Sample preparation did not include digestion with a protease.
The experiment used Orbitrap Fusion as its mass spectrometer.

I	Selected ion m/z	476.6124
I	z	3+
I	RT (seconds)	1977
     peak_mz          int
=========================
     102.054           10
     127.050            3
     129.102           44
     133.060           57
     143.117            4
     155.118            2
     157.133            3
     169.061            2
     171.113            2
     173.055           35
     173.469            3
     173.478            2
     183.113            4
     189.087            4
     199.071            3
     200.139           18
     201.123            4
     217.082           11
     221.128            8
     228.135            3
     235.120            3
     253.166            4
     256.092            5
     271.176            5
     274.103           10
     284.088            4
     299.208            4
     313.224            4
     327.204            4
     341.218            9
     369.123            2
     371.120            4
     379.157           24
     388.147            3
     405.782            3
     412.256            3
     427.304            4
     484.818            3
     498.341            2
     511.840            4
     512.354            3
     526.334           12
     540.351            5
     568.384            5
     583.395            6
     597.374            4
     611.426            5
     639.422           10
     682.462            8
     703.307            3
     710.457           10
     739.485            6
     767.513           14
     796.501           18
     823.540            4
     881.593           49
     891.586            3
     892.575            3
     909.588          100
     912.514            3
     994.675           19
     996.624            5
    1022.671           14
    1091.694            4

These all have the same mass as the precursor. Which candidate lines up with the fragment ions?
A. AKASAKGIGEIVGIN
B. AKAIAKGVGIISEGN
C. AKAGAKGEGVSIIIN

Answer: B
Counting the matched b and y ions gives 3 for A, 9 for B and 3 for C.

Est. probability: 98%
Matched peaks: 102.054 -> Imm-E | 133.060 -> y1 | 143.117 -> internal GI-CO | 171.113 -> internal GI | 173.055 -> y2-NH3 | 183.113 -> b2-NH3 | 189.087 -> internal SE-CO | 199.071 -> internal SE-H2O | 200.139 -> b2 | 201.123 -> internal IS | 217.082 -> internal SE | 253.166 -> b3-H2O | 256.092 -> internal SEG-H2O | 271.176 -> b3 | 274.103 -> internal SEG | 313.224 -> internal KAI | 327.204 -> internal GVGI | 388.147 -> y4-H2O | 511.840 -> b11(2+) | 583.395 -> b6 | 739.485 -> b8 | 796.501 -> b9 | 881.593 -> a10 | 891.586 -> b10-H2O | 909.588 -> b10 | 994.675 -> a11 | 1022.671 -> b11 | 1091.694 -> b12-H2O